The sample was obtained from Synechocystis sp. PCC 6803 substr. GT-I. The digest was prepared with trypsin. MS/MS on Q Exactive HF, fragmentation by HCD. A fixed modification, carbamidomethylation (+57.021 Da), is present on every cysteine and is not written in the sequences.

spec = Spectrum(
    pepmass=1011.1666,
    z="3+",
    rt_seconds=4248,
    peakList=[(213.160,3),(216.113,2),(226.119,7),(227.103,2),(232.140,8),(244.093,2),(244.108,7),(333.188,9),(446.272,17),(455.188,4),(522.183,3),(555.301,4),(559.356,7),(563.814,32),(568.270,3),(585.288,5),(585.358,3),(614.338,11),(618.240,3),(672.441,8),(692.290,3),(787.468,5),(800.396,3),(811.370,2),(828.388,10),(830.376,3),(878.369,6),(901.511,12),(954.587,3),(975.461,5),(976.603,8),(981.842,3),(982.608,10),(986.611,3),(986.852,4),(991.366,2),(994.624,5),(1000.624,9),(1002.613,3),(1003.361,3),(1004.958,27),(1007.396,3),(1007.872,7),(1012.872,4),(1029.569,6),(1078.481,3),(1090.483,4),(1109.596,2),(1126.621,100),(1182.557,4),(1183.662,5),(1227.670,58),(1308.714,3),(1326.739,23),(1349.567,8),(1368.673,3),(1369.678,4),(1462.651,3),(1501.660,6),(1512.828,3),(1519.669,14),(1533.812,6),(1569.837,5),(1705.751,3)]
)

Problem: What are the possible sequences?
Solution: VLDQEGWFDSGDLGWVTPQNDLILTGR - 0.99

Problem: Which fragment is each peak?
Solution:
| m/z | ion |
|---|---|
| 213.160 | b2 |
| 216.113 | internal GW-CO |
| 226.119 | internal PQ |
| 232.140 | y2 |
| 244.093 | internal DQ |
| 244.108 | internal GW |
| 333.188 | y3 |
| 446.272 | y4 |
| 455.188 | internal PQND |
| 555.301 | y10-NH3(2+) |
| 559.356 | y5 |
| 563.814 | y10(2+) |
| 568.270 | internal PQNDL |
| 585.288 | b5 |
| 614.338 | y11(2+) |
| 672.441 | y6 |
| 787.468 | y7 |
| 800.396 | a7 |
| 828.388 | b7 |
| 901.511 | y8 |
| 975.461 | b8 |
| 1029.569 | y9 |
| 1090.483 | b9 |
| 1109.596 | y10-NH3 |
| 1126.621 | y10 |
| 1227.670 | y11 |
| 1326.739 | y12 |
| 1349.567 | b12 |
| 1462.651 | b13 |
| 1501.660 | b14-H2O |
| 1512.828 | y13 |
| 1519.669 | b14 |
| 1569.837 | y14 |
| 1705.751 | b15 |

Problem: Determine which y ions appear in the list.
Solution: y2, y3, y4, y5, y6, y7, y8, y9, y10, y11, y12, y13 and y14.

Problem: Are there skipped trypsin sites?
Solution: There are none.

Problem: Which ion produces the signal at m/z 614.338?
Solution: m/z 614.338 = y11(2+); the last 11 residues (TPQNDLILTGR), charge 2+.

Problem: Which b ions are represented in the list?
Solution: b2, b5, b7, b8, b9, b12, b13, b14 and b15.